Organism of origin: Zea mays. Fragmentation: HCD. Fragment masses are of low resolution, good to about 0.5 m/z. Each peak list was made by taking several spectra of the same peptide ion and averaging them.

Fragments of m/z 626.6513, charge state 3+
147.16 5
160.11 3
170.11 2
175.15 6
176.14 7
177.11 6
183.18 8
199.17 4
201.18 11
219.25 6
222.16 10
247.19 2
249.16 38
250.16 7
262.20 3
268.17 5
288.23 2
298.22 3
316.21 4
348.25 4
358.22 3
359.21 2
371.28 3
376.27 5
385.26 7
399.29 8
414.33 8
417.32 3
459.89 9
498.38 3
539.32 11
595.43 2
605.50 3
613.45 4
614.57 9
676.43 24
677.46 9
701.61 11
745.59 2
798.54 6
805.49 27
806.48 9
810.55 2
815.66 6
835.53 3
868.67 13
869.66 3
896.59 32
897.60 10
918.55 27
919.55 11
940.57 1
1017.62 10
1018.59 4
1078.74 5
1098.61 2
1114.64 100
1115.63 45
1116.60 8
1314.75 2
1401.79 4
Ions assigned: 175.15 -> y(1) | 249.16 -> b(2) | 262.20 -> y(2) | 348.25 -> b(3) | 358.22 -> y(3)-18 | 376.27 -> y(3) | 459.89 -> y(7)^2 | 539.32 -> y(4) | 605.50 -> y(10)-18^2 | 614.57 -> y(10)^2 | 676.43 -> y(5) | 677.46 -> y(5)+i | 701.61 -> y(12)^2 | 805.49 -> y(6) | 806.48 -> y(6)+i | 815.66 -> y(14)^2 | 918.55 -> y(7) | 919.55 -> y(7)+i | 1017.62 -> y(8) | 1018.59 -> y(8)+i | 1114.64 -> y(9) | 1115.63 -> y(9)+i | 1314.75 -> y(11) | 1401.79 -> y(12)
Likeliest peptide: TFVESSLPVIEHYNSR
Certainty: very strong, 99%
Formula: C84H128N22O27; Theoretical neutral mass: 1876.9319 Da; Bond coverage: 14 of 15; Stretches of unproven order: T1-F2